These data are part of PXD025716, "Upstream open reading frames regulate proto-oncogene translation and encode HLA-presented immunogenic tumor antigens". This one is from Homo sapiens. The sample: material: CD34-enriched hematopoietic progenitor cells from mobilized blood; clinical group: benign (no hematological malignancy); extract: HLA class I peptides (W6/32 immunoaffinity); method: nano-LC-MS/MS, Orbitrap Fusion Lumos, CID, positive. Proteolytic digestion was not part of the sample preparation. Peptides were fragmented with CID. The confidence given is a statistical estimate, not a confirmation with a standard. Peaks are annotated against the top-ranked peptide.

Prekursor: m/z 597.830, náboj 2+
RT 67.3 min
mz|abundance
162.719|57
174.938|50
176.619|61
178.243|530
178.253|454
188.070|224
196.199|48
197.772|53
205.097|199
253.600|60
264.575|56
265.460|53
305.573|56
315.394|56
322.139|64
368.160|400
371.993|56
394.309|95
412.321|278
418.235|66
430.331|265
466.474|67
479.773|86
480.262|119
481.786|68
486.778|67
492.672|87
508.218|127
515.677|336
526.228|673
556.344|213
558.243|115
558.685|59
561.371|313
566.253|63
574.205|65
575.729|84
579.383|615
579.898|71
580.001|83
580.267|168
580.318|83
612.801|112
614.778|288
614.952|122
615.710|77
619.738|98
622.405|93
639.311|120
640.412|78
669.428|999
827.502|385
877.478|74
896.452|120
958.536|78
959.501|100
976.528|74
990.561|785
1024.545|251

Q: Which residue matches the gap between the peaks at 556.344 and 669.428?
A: Observed difference: 113.084. Matching residue: leucine or isoleucine (L/I). Residue mass: 113.084.

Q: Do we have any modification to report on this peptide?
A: None.

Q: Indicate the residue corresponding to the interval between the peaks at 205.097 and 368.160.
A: Observed 163.063, residue mass 163.063, matched to tyrosine (Y).

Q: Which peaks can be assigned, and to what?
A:
205.10  y1
368.16  y2
526.23  y4
639.31  y5
896.45  y8
1024.55  y9
556.34  b6
669.43  b7
827.50  b9
990.56  b10
508.22  y4-H2O
486.78  b10-H2O^2+
322.14  internal-GTY

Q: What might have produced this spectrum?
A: VAKGSLIGTYW
Confidence in the match: 99%